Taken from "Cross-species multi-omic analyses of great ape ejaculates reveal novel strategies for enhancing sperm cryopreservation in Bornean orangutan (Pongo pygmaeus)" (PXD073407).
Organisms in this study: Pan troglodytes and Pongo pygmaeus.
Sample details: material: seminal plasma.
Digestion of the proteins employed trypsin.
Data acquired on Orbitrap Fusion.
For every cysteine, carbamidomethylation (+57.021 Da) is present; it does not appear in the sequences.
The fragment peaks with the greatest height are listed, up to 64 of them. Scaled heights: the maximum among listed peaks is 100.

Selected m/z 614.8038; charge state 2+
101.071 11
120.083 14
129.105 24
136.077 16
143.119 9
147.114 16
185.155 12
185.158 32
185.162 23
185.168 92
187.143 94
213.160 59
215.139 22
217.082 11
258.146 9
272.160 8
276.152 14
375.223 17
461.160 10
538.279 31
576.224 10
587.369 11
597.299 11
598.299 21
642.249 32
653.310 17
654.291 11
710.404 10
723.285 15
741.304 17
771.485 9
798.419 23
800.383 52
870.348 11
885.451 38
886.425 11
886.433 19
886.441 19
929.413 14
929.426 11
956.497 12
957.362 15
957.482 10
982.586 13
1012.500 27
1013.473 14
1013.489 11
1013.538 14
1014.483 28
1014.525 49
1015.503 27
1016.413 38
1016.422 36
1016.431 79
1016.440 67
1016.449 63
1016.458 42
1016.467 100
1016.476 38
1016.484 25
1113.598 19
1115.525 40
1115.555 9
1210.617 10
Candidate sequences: {"IVSEFDYVEK": 0.99}
PTMs: none
Chemical formula: C57H85N11O19
Theoretical neutral mass: 1227.6023 Da
Error: -7.5 ppm
Share of listed intensity explained: 20%
Bond coverage: 8 of 9
Protein: Aminopeptidase (ANPEP, H2QA26)
Species: Pan troglodytes
Observed mass: 1227.593 Da
Termini: one end was not made by the enzyme
Order not shown by the fragments: D6-Y7
Peaks accounted for: 120.083 Imm-F; 136.077 Imm-Y; 147.114 y1; 185.162 a2; 213.160 b2; 258.146 y2-H2O; 276.152 y2; 375.223 y3; 653.310 y5; 800.383 y6; 929.426 y7; 1016.458 y8; 1115.525 y9